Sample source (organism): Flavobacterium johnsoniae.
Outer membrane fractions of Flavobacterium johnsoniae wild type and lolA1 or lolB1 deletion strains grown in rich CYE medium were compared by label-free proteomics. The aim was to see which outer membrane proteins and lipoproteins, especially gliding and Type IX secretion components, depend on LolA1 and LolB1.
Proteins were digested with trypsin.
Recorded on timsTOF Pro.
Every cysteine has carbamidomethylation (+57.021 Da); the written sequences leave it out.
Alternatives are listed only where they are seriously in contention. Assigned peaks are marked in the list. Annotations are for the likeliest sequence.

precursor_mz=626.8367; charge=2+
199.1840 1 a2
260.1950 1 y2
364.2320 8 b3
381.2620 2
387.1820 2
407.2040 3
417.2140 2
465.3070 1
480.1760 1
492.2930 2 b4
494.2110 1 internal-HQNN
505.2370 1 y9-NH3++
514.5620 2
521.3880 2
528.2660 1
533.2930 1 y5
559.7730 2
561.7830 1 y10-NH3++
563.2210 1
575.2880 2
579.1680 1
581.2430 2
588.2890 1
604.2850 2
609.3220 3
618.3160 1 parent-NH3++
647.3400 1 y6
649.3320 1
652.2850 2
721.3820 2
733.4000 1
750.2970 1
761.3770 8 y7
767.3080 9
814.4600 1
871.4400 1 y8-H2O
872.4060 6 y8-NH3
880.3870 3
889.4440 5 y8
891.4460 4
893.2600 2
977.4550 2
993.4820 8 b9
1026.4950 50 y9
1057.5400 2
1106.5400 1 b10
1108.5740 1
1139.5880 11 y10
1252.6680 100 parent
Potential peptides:
1) LLHQNNSADLK: almost certain, 99%
Mods: none | Formula: C53H89N17O18 | Theoretical neutral mass: 1251.6571 Da | Mass error: +1.4 ppm | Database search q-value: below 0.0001 | Source protein: Regulatory protein, luxR family (SAMN05444388_11290, A0A1M5TXX1) | Location: 12-22 | Taxon: Flavobacterium johnsoniae | Neutral mass: 1251.659 Da | Order taken from the database: S7-D9